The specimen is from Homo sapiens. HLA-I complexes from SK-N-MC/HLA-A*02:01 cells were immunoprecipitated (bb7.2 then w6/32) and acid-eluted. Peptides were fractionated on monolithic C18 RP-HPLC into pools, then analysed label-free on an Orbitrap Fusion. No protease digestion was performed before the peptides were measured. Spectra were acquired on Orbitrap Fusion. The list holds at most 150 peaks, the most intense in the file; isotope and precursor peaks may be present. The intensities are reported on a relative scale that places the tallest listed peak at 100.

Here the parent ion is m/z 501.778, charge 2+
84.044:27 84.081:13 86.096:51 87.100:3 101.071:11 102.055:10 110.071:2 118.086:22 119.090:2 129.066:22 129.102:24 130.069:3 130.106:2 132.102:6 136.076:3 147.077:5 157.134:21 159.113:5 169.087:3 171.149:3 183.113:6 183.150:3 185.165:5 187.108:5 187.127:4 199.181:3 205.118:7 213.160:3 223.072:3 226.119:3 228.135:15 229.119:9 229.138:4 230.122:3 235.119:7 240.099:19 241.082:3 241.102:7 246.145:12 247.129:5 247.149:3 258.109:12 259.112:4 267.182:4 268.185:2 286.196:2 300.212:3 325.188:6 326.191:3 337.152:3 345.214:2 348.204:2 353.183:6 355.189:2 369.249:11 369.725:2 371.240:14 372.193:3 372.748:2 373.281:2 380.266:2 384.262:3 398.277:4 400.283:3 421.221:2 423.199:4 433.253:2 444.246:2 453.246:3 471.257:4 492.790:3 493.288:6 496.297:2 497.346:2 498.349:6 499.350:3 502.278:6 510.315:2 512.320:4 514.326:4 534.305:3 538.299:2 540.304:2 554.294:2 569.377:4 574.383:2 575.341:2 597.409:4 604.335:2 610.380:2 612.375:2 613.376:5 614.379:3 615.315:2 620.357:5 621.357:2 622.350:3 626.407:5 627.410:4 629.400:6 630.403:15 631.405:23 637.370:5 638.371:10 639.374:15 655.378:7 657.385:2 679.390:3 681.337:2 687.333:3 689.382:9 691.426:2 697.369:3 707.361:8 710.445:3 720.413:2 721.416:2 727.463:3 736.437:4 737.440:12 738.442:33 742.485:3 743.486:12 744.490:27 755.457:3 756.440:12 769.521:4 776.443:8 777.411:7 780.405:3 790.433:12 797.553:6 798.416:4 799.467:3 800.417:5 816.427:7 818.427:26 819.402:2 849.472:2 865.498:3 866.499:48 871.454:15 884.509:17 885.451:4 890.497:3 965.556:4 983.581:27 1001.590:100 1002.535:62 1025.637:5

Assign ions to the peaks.
mz,ion
132.102,y1+ +L
247.129,y2+ +D
575.341,y5+ +KVT
689.382,y6+ +N
818.427,y7+ +E
655.378,b6+
871.454,b8+ +TD
229.119,y2-H2O+
800.417,y7-H2O+
538.299,b5-H2O+
637.370,b6-H2O+
157.134,a2+
84.044,immonium E-H2O
84.081,immonium K-NH3
86.096,immonium L/I
102.055,immonium E
87.100,immonium L/I isotope
230.122,y2-H2O+ isotope

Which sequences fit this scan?
#1 ALENKVTDL 99%
Probably co-isolated: VSPHIYTSV, charge 2, m/z 501.77; its peaks: y1+ 118.086, b2+ 187.108, y2+ 205.118, b4+ 421.221, b5+ 534.305, b6+ 697.369, b7+ 798.416, y7+ 816.427, b8+ 885.451